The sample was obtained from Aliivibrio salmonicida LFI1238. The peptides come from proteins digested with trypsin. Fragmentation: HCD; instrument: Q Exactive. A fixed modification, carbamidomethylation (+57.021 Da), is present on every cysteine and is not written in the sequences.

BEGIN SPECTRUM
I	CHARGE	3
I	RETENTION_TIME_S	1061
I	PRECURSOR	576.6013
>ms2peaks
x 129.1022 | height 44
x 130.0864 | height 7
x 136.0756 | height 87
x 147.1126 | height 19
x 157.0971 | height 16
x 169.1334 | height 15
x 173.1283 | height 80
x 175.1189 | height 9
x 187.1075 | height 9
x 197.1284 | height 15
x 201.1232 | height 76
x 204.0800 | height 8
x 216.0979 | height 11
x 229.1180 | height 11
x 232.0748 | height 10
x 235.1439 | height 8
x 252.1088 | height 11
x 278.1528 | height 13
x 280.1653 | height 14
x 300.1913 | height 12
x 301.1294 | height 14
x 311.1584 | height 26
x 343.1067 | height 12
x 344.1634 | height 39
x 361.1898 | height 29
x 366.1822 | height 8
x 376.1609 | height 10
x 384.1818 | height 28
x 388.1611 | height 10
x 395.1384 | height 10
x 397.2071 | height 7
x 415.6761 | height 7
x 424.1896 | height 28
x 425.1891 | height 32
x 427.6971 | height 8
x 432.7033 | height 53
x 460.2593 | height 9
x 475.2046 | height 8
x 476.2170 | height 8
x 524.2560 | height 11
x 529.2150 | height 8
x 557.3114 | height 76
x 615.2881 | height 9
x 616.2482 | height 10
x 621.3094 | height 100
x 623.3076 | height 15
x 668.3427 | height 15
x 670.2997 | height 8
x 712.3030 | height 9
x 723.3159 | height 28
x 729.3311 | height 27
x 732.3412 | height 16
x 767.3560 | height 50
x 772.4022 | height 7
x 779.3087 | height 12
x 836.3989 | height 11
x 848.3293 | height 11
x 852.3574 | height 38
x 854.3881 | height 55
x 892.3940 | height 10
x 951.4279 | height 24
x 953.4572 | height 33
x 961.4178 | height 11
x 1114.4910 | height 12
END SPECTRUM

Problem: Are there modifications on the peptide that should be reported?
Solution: Yes, the peptide has oxidation on M12.

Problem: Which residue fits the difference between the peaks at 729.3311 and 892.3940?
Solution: The observed gap, 163.0629, agrees with the residue mass of tyrosine (Y), 163.0633.

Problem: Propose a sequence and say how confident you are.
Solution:
  ISYHNNYSQPVM[Oxidation]MK [95%]

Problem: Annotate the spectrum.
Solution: y5 = 621.3094, imm. Y = 136.0756, a2 = 173.1283, b2 = 201.1232, y5-CH4SO = 557.3114, y1-H2O = 129.1022, int(PVM[Oxidation]) = 344.1634, y3 = 425.1891, y3-CH4SO = 361.1898, b6 = 729.3311, y5(2+) = 311.1584, y1 = 147.1126, y6-NH3 = 732.3412, y2 = 278.1528, y7 = 836.3989, b8-H2O = 961.4178, y4 = 524.2560, int(SYH) = 388.1611, b7 = 892.3940, b5 = 615.2881, y4-CH4SO = 460.2593, b6-NH3 = 712.3030, int(YHNN) = 529.2150, int(PVM[Oxidation]M) = 475.2046, int(YSQP) = 476.2170, y7-CH4SO = 772.4022, y1-NH3 = 130.0864

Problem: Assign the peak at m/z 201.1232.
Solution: m/z 201.1232 is identified as b2, representing the first 2 residues (IS), charge 1+.